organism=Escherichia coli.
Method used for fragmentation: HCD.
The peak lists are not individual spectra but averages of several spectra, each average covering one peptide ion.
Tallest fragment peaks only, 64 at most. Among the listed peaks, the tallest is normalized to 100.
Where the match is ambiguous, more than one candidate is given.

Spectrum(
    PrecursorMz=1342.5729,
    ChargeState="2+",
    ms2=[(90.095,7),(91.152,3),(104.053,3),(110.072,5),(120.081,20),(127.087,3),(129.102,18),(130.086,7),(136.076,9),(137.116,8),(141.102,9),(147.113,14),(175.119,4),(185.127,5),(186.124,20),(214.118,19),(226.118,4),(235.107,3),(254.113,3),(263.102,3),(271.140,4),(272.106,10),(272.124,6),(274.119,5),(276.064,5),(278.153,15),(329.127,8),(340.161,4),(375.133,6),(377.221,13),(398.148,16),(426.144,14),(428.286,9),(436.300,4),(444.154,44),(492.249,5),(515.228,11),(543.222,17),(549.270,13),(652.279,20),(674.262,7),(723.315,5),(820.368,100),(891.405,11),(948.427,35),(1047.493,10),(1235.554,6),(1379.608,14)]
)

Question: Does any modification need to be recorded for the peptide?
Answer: None to report.

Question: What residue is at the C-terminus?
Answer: K (lysine).

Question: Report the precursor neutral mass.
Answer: Result 2683.131 Da; calc: (m/z − 1.00728) × 2.

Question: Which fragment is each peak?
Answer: 147.113 is y1, 278.153 is y2, 377.221 is y3, 492.249 is y4, 549.270 is y5, 652.279 is y6, 723.315 is y7, 820.368 is y8, 891.405 is y9, 948.427 is y10, 1047.493 is y11, 1235.554 is y13, 1379.608 is y15, 214.118 is b2, 271.140 is b3, 129.102 is y1-H2O, 130.086 is y1-NH3, 254.113 is b3-NH3, 340.161 is b4-H2O, 186.124 is a2, 226.118 is int. GAP, 235.107 is int. SF, 263.102 is int. FD, 272.106 is int. PAC, 272.124 is int. GDV, 276.064 is int. CGD, 329.127 is int. PACG, 375.133 is int. CGDV, 444.154 is int. PACGD, 543.222 is int. PACGDV, 104.053 is imm(M), 120.081 is imm(F)

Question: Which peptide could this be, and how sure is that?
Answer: NVGSFDNNDENVGSGMVGAPACGDVMK
Reliability: 0.99
Runners-up: none in contention

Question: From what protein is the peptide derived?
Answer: Iron-sulfur cluster assembly scaffold protein IscU (iscU, P0ACD4), residues 16 to 42.

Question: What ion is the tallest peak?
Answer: The m/z 820.368 peak is y8, meaning the last 8 residues (PACGDVMK), charge 1+.